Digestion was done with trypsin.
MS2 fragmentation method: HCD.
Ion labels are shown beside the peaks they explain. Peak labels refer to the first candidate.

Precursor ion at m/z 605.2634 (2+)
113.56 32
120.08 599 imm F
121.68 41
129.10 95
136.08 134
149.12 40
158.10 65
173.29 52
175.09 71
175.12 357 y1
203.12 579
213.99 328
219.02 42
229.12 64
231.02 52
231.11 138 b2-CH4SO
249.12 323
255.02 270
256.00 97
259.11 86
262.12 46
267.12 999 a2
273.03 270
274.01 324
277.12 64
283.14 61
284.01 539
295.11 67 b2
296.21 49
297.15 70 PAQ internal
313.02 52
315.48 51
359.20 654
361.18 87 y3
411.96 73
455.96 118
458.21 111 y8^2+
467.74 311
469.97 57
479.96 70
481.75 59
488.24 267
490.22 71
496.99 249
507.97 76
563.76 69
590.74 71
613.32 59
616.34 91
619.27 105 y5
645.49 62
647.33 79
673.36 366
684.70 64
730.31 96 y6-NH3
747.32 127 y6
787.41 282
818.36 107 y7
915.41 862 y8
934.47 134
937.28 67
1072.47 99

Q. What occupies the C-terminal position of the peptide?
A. Arginine, symbol R.

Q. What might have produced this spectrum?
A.
- M[+15.9949]FPAQEEADR (prob. 0.99)

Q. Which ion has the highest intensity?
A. What appears at m/z 267.12 is a2, namely the first 2 residues (MF), charge 1+, minus CO.

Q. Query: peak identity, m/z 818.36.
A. Assignment for m/z 818.36: y7, i.e. the last 7 residues (AQEEADR), charge 1+.

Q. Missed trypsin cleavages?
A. None.

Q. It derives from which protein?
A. Splicing regulator RBM11 (RBM11, P57052), residues 1 to 10.